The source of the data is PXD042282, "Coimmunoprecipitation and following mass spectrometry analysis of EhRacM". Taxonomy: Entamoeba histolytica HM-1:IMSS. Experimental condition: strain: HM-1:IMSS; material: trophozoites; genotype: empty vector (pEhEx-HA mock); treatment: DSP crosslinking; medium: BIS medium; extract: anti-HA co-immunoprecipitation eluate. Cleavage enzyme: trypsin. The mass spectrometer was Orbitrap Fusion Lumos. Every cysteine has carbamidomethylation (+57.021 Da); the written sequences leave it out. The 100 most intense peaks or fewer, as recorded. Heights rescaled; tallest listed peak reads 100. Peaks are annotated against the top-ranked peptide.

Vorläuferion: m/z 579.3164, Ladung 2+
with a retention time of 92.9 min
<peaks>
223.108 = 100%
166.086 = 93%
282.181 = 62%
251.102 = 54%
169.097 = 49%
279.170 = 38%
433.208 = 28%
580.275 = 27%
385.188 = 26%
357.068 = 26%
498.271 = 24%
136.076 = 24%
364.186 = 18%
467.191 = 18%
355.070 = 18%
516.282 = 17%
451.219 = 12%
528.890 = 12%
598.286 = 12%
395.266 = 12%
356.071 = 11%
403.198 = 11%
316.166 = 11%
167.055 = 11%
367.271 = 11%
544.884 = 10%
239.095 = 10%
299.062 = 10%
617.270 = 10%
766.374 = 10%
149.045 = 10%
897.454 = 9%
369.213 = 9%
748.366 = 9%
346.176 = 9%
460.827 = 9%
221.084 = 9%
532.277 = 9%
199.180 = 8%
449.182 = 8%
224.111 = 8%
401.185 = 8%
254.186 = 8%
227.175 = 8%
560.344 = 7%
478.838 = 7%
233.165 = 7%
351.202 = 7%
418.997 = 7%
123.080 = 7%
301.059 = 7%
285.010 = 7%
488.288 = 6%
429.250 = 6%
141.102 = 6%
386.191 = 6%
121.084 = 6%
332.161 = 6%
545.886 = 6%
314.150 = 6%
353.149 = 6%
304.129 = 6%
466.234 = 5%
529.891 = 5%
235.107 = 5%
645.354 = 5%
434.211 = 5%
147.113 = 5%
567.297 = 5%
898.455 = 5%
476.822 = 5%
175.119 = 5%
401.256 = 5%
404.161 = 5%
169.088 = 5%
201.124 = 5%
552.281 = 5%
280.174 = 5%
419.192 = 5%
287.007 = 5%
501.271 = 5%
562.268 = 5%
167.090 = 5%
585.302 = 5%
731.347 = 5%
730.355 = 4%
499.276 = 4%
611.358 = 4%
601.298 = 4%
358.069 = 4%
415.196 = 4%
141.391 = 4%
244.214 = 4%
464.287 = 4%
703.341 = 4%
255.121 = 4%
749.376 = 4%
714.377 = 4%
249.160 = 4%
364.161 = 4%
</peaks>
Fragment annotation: 166.086 -> y1; 279.170 -> y2; 560.344 -> y5; 251.102 -> b2; 364.186 -> b3; 451.219 -> b4; 598.286 -> b5; 766.374 -> b7; 346.176 -> b3-18; 433.208 -> b4-18; 748.366 -> b7-18; 223.108 -> a2; 282.181 -> internal PAI; 314.150 -> internal SFP-18; 316.166 -> internal FPA; 332.161 -> internal SFP; 395.266 -> internal PAII; 403.198 -> internal SFPA; 429.250 -> internal FPAI; 136.076 -> imm Y; 167.090 -> y1 M+1; 224.111 -> a2 M+1; 280.174 -> y2 M+1; 434.211 -> b4-18 M+1; 749.376 -> b7-18 M+1
Best candidate: SYISFPAIIF
Estimated confidence: very high, 99%
Mods: none
Theoretical neutral mass: 1156.6168 Da
Intensity explained: 47%
Backbone bonds with an ion: 7 of 9
Protein's organism: Entamoeba histolytica
Precursor neutral mass: 1156.618 Da